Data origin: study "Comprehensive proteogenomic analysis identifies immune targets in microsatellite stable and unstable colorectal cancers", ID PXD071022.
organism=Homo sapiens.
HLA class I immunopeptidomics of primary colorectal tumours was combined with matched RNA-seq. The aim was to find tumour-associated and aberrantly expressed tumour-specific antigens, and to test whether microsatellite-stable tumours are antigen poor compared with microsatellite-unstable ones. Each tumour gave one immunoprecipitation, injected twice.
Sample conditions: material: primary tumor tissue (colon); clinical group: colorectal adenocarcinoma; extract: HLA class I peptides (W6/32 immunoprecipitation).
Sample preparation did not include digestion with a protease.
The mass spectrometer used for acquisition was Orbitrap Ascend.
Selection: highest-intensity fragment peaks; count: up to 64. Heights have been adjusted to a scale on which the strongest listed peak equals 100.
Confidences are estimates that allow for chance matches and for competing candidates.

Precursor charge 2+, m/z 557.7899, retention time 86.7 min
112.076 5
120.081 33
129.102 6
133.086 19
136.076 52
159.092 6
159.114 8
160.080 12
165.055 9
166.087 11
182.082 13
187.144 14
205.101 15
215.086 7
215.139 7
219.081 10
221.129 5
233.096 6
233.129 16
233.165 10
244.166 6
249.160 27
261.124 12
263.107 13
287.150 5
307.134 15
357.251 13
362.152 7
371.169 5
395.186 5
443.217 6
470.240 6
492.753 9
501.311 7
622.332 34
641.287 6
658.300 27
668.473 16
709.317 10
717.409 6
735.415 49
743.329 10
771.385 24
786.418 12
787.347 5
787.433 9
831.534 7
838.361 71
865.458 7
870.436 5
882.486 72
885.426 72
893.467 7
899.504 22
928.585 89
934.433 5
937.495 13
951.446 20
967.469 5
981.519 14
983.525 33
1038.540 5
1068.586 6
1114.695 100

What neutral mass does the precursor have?
The value is 1113.565 Da, the product of (m/z − 1.00728) and 2.

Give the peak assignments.
y7 882.486
y6 735.415
y5 622.332
imm F 120.081
y8 983.525
a2 205.101
y1 166.087
b2-H2O 215.086
b3-H2O 362.152
y7-NH3 865.458
y6-H2O 717.409
b2 233.096

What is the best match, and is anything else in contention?
MTFLTRQAF
Probability correct: 99%
Alternatives: none found